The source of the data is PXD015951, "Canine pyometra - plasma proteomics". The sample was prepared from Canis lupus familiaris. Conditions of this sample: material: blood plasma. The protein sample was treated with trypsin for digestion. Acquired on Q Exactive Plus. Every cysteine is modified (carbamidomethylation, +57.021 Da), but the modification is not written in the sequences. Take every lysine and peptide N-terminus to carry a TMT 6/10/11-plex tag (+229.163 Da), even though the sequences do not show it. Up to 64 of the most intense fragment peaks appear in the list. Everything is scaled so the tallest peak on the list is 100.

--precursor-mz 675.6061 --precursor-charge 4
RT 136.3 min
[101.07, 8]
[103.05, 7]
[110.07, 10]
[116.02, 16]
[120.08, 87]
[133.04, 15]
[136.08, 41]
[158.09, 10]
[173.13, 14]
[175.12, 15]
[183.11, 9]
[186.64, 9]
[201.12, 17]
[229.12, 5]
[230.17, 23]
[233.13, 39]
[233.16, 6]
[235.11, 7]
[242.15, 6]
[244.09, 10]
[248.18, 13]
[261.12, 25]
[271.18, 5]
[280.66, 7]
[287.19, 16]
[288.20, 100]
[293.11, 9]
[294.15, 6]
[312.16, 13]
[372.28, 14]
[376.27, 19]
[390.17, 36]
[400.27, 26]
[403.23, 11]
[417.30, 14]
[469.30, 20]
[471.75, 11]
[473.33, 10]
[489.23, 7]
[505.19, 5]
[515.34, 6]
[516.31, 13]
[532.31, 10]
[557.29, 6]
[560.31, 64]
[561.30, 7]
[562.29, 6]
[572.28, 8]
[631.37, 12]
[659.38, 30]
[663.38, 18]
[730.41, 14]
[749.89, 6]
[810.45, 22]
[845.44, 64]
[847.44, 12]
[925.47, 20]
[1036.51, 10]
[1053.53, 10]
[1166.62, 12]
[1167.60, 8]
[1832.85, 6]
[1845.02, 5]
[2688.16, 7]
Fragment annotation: 288.20: y2, 120.08: imm. F, 560.31: b3, 845.44: b6, 136.08: imm. Y, 233.13: PY-CO internal, 390.17: PYE internal, 659.38: b4, 400.27: b2, 261.12: PY internal, 230.17: intact tag, 810.45: y6, 925.47: y7, 663.38: y5, 201.12: VT internal, 287.19: b1, 133.04: imm. C(cam), 175.12: y1, 730.41: b5, 173.13: VT-CO internal, 372.28: a2, 516.31: y4, 1166.62: y9, 403.23: y3, 158.09: y1-NH3, 532.31: a3, 1036.51: y8-NH3, 1053.53: y8, 244.09: QD internal, 183.11: VT-H2O internal, 293.11: YE internal, 101.07: imm. Q, 489.23: PYEV internal, 242.15: LQ internal, 505.19: DPYE internal, 229.12: EV internal, 271.18: y2-NH3
Match: GICVADPYEVTVLQDFFIDLR [almost certain]
Formula: C121[13C]4H192N27[15N]O36S | Calculated mass: 2698.3879 Da | Intensity explained: 77% | Bonds covered: 15 of 20 | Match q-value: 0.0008 | Precursor neutral mass: 2698.395 Da | Order taken from the database: P7-V12